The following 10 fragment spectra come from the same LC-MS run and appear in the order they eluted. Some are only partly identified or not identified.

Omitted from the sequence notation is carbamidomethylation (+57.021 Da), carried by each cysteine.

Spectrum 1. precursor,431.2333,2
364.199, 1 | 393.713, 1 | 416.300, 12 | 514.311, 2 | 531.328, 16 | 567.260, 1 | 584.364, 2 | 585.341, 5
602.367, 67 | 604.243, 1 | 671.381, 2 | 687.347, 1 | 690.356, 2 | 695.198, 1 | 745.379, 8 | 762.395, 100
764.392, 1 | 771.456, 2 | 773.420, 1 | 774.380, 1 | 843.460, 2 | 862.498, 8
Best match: VCADLKR - probable
Molecular formula: C35H64N12O11S; Precursor mass error: -2.1 ppm; Matched intensity: 88%; Cleavages seen: 5 of 6; Order not shown by the fragments: L5-K6
Peak identities: {"y3": 416.300, "y4": 531.328, "y5-NH3": 585.341, "y5": 602.367, "b6": 687.347, "y6-NH3": 745.379, "y6": 762.395}

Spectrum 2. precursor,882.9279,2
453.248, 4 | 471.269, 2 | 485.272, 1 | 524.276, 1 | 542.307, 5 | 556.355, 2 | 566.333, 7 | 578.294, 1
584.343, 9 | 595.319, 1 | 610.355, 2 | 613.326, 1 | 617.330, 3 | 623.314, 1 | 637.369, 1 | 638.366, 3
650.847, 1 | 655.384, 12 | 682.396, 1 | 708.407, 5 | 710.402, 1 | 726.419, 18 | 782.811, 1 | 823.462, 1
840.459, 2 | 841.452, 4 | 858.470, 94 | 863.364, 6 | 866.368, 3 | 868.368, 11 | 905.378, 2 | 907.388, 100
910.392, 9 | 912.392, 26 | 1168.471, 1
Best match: not identified

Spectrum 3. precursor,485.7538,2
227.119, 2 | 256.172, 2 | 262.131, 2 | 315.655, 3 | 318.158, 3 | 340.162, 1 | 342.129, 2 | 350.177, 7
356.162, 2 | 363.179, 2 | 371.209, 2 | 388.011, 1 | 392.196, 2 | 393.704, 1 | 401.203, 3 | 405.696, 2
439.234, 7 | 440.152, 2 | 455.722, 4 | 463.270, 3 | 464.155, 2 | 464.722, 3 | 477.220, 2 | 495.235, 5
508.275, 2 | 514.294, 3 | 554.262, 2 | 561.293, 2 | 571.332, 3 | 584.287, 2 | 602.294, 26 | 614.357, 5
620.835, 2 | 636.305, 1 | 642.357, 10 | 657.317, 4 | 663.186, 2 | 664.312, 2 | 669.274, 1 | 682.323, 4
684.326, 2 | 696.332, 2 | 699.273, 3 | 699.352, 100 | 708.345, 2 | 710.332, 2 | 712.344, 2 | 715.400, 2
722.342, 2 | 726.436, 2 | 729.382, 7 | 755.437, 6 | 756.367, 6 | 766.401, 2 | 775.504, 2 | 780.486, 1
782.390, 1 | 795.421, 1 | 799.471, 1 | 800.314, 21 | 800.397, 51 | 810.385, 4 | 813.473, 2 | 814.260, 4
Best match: AVTPYTYR - likely
Peak identities: {"y5²⁺": 350.177, "y3": 439.234, "y4-H2O": 584.287, "y4": 602.294, "y5-NH3": 682.323, "y5": 699.352, "y6-H2O": 782.390, "y6": 800.397}

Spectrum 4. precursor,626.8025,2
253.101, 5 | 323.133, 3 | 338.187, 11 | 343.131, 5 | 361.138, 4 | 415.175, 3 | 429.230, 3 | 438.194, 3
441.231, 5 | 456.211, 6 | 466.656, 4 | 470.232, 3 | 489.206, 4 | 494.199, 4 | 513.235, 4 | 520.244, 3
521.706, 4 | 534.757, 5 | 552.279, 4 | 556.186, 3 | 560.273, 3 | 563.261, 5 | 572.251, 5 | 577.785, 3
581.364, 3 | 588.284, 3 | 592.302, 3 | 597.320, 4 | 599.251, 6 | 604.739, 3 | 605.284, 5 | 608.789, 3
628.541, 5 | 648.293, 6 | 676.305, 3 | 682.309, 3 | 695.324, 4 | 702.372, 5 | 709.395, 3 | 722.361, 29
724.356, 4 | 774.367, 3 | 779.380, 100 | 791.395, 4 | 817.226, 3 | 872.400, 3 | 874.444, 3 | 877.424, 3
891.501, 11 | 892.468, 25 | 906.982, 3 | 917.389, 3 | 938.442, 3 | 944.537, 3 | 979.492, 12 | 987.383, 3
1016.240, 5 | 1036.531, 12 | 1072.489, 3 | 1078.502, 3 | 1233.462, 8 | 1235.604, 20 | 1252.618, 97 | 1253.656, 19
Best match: none found

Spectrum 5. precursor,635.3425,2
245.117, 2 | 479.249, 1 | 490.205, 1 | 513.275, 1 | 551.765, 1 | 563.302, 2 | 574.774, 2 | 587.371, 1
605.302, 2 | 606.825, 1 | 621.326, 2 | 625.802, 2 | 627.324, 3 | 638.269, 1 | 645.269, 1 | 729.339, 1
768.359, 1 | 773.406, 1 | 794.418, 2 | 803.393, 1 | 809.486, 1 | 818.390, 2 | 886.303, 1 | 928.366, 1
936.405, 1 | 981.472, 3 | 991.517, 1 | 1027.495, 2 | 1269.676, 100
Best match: RPPEVQSMLGR - possible
Peak identities: {"y5": 563.302, "y7-NH3": 773.406, "b7": 794.418, "p": 1269.676}

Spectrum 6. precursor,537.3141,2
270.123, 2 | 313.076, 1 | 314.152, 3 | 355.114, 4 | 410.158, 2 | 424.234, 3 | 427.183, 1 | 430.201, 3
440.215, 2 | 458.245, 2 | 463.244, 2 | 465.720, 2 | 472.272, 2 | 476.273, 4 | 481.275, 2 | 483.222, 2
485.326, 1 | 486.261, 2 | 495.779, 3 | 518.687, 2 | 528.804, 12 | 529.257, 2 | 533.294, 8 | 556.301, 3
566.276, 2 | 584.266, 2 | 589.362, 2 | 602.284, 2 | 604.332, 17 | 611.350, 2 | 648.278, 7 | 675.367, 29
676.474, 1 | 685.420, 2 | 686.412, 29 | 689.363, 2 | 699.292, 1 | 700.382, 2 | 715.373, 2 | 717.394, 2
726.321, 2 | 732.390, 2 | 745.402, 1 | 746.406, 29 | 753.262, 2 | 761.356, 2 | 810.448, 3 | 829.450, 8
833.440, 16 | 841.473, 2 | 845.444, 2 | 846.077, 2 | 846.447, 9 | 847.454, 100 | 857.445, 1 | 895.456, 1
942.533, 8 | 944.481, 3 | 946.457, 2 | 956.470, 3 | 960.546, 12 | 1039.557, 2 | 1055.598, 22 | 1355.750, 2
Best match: LLTAAADATVK - probable
Molecular formula: C47H84N12O16; Precursor mass error: +0.8 ppm; Matched intensity: 55%; Cleavages seen: 6 of 10; Order not shown by the fragments: D7-K11
Peak identities: {"y9²⁺": 424.234, "p-NH3²⁺": 528.804, "y5": 533.294, "y6": 604.332, "y7": 675.367, "y8": 746.406, "y9-H2O": 829.450, "y9": 847.454, "y10-H2O": 942.533, "y10": 960.546}

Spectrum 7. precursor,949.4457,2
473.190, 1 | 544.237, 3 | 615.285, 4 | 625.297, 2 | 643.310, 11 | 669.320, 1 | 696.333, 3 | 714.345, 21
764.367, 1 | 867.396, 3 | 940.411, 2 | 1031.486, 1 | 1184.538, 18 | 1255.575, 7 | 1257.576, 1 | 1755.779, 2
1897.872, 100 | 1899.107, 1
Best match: unassigned

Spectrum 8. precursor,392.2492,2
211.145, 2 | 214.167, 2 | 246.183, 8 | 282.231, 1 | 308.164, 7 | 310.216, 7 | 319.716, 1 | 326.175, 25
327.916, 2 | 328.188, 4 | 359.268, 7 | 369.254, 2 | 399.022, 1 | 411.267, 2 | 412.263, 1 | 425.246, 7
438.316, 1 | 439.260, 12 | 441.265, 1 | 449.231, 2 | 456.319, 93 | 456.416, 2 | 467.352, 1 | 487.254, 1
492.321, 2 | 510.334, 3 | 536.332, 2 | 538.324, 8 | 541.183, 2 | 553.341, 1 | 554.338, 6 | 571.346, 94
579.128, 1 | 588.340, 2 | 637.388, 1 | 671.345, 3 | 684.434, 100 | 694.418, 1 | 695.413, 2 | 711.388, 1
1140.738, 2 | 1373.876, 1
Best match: VIDPLVK - probable
Molecular formula: C37H66N8O10; Precursor mass error: -8.1 ppm; Matched intensity: 88%; Cleavages seen: 6 of 6; Order not shown by the fragments: none
Peak identities: {"internal-PL": 211.145, "y2": 246.183, "internal-PLV": 310.216, "internal-IDP": 326.175, "b3": 328.188, "y3": 359.268, "b4": 425.246, "internal-IDPL": 439.260, "y4": 456.319, "a5": 510.334, "b5": 538.324, "y5-H2O": 553.341, "y5": 571.346, "b6": 637.388, "y6": 684.434}

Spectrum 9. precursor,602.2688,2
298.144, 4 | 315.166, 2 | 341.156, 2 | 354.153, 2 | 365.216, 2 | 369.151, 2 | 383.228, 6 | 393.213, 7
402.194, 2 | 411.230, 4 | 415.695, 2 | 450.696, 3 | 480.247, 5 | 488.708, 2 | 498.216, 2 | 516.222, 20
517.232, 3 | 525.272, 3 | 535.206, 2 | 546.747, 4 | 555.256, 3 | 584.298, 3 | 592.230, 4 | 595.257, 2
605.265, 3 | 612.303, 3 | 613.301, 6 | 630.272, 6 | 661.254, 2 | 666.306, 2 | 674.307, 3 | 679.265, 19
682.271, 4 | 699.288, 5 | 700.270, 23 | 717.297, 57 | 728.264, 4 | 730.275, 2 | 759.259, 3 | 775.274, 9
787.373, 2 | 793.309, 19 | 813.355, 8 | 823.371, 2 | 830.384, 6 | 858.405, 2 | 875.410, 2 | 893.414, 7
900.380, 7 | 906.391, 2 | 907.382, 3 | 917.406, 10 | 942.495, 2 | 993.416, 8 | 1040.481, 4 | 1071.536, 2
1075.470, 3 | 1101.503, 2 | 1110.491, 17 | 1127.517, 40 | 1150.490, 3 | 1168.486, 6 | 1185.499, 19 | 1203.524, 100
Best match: no reliable match

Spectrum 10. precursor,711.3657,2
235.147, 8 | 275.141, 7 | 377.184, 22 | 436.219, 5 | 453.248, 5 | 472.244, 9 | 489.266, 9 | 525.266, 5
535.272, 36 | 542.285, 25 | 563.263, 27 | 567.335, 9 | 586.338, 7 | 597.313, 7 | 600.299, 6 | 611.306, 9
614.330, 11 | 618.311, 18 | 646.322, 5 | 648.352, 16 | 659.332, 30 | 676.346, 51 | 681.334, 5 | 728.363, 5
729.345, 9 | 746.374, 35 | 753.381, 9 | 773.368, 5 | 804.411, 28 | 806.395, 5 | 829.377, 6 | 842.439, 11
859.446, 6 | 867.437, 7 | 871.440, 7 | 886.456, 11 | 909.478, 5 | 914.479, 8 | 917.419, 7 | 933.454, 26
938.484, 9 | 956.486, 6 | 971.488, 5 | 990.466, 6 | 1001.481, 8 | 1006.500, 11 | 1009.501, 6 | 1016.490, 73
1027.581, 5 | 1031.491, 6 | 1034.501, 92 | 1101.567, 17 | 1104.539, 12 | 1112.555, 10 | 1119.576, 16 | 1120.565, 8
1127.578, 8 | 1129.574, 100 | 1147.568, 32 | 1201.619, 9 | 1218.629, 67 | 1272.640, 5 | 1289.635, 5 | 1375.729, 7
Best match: no confident match

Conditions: Sample species: Phytophthora nicotianae. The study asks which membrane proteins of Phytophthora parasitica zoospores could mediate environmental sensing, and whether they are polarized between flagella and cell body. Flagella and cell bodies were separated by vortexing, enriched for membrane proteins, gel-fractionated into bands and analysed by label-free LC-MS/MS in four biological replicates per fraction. The sample: material: zoospore flagella membrane fraction; time: zoospore stage; medium: V8 liquid medium, then 2% water agar for 7 days, zoospores released in water; extract: membrane-enriched (Mem-PER), SDS-PAGE gel band in-gel tryptic digest. The peptides result from digestion with trypsin. Spectra were acquired on timsTOF Pro.